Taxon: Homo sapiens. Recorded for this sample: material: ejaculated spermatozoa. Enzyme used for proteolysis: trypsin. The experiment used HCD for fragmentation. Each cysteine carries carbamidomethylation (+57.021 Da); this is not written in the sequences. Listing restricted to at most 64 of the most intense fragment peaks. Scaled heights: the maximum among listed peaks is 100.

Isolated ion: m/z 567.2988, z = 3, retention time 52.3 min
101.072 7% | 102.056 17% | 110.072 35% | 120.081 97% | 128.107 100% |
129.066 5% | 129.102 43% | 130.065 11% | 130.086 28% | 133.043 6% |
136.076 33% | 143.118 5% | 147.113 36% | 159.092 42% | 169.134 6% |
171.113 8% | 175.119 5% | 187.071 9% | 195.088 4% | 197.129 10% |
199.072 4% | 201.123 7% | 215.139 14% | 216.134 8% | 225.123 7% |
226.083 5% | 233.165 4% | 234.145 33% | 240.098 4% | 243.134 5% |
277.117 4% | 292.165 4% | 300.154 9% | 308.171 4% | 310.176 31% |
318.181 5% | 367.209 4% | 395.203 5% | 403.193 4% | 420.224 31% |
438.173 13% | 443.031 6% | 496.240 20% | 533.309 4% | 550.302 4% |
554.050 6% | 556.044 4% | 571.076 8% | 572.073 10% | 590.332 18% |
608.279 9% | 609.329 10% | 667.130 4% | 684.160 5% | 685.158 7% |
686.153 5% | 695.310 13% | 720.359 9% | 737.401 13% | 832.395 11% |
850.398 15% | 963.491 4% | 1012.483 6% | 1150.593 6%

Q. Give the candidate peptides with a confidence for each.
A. [Acetyl]-LSGLHGQDLFGIWSK [confident, 99%]

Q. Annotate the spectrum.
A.
y1 147.11
y2 234.15
y3 420.22
y4 533.31
y5 590.33
y6 737.40
y10 1150.59
b2 243.13
b3 300.15
b5 550.30
b8 850.40
b9 963.49
y1-H2O 129.10
y1-NH3 130.09
y2-H2O 216.13
y3-NH3 403.19
b2-H2O 225.12
b8-H2O 832.40
a1 128.11
a2 215.14
GL-CO internal 143.12
GL internal 171.11
HG internal 195.09
GLH internal 308.17
LFG internal 318.18
SGLH internal 395.20
HGQD internal 438.17
imm(Q) 101.07
imm(H) 110.07
imm(F) 120.08
imm(W) 159.09

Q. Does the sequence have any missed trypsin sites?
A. Zero missed sites.

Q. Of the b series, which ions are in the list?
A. b2, b3, b5, b8 and b9.

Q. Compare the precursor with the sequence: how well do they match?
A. The mass error is +0.9 ppm, as the calculated m/z is 567.2983.

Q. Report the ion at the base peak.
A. At m/z 128.107: a1, corresponding to the first residue (L), charge 1+, minus CO.